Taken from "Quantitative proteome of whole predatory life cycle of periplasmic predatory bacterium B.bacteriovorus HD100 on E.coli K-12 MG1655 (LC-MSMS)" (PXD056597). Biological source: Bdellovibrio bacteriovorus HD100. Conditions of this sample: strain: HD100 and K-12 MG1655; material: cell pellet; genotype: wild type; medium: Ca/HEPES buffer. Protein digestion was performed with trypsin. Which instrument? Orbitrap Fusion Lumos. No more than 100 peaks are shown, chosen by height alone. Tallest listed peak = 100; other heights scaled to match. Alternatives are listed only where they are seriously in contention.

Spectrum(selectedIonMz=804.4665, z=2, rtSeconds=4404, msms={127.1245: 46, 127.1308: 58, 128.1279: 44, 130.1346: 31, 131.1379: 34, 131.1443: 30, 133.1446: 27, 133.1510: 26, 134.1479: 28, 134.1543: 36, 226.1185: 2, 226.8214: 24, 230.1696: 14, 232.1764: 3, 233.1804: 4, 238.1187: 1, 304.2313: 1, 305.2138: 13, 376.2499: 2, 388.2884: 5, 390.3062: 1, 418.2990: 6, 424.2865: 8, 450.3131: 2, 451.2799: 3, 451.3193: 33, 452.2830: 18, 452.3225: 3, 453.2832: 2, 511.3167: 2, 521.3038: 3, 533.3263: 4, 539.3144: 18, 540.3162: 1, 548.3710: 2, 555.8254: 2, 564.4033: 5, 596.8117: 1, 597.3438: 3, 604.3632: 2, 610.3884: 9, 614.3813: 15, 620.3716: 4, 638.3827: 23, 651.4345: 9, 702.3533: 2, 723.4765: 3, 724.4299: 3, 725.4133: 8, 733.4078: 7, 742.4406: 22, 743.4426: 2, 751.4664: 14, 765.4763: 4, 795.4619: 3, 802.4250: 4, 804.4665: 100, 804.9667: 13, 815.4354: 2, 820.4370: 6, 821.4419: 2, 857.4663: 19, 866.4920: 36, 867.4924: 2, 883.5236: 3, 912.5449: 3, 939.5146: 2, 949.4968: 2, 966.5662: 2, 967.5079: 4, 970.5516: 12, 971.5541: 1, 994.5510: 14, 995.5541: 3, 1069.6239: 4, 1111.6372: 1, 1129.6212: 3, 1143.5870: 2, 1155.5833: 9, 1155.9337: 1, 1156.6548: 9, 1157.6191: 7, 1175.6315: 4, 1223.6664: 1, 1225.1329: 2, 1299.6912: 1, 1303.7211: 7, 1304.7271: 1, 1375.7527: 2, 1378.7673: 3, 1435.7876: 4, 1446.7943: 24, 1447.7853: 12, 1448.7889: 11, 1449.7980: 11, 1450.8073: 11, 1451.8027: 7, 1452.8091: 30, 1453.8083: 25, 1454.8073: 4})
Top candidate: (+304.21)-FSVIDQYK(+304.21)
Confidence: 99%
Modifications: a TMTpro tag on the N-terminus and a TMTpro tag on K8; Chemical formula: C63[13C]14H120N12[15N]4O20; Theoretical neutral mass: 1606.9216 Da; Precursor error: -2.0 ppm; Bonds covered: 7 of 7; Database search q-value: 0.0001
Peak identities: 127.1245 [reporter] | 127.1308 [reporter] | 128.1279 [reporter] | 130.1346 [reporter] | 131.1379 [reporter] | 131.1443 [reporter] | 133.1446 [reporter] | 133.1510 [reporter] | 134.1479 [reporter] | 134.1543 [reporter] | 305.2138 [whole tag] | 424.2865 [a1] | 451.3193 [y1] | 452.2830 [b1] | 452.3225 [y1 iso1] | 453.2832 [b1 iso1] | 511.3167 [a2] | 521.3038 [b2-H2O] | 539.3144 [b2] | 540.3162 [b2 iso1] | 610.3884 [a3] | 614.3813 [y2] | 620.3716 [b3-H2O] | 638.3827 [b3] | 723.4765 [a4] | 724.4299 [y3-H2O] | 725.4133 [y3-NH3] | 742.4406 [y3] | 743.4426 [y3 iso1] | 751.4664 [b4] | 795.4619 [prec-H2O++] | 804.4665 [prec++] | 804.9667 [prec++ iso1] | 857.4663 [y4] | 866.4920 [b5] | 867.4924 [b5 iso1] | 970.5516 [y5] | 971.5541 [y5 iso1] | 994.5510 [b6] | 995.5541 [b6 iso1] | 1069.6239 [y6] | 1129.6212 [a7] | 1156.6548 [y7] | 1157.6191 [b7]